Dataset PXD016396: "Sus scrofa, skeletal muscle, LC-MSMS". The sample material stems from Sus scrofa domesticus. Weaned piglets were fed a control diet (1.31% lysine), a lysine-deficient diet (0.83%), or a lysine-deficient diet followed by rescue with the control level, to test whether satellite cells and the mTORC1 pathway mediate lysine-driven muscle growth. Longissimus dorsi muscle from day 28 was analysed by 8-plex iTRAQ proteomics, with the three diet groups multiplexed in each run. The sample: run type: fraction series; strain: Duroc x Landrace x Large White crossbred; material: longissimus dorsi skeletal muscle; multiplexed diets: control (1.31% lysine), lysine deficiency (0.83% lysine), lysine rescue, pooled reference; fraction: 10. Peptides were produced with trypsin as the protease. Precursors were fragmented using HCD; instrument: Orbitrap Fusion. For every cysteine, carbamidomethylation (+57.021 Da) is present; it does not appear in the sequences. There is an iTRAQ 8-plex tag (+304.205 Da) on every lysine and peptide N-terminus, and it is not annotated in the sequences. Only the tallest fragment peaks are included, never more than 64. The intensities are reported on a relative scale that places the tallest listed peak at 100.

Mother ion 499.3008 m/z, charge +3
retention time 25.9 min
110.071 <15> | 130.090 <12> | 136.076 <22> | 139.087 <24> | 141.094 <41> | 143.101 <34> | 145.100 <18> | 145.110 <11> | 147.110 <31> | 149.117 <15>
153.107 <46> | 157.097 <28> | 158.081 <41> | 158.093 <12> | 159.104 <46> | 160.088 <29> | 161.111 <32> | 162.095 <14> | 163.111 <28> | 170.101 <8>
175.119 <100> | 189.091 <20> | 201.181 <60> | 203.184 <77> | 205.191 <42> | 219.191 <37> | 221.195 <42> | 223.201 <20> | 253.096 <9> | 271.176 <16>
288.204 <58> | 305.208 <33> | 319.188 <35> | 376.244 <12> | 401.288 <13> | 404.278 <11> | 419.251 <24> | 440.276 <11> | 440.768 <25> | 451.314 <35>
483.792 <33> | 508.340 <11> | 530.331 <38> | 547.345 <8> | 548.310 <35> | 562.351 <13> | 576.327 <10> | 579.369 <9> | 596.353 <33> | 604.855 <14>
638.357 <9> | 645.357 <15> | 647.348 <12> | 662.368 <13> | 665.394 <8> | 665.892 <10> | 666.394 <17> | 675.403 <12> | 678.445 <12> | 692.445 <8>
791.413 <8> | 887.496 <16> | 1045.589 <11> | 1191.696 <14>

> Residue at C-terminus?
Arginine, i.e. R.

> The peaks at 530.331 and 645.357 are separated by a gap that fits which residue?
The match is aspartate (D): gap 115.026, residue mass 115.027.

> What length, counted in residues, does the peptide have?
The peptide has 7 residues.

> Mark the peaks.
  175.12 y1
  288.20 y2
  401.29 y3
  530.33 y4
  645.36 y5
  419.25 b1
  483.79 b3++
  548.31 b4++
  604.86 b5++
  158.09 y1-NH3
  271.18 y2-NH3
  1191.70 b5-NH3
  596.35 b5-NH3++

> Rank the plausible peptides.
#1 NKDELIR - 0.99

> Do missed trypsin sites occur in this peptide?
1, after K2.

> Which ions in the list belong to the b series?
b1, b3, b4 and b5.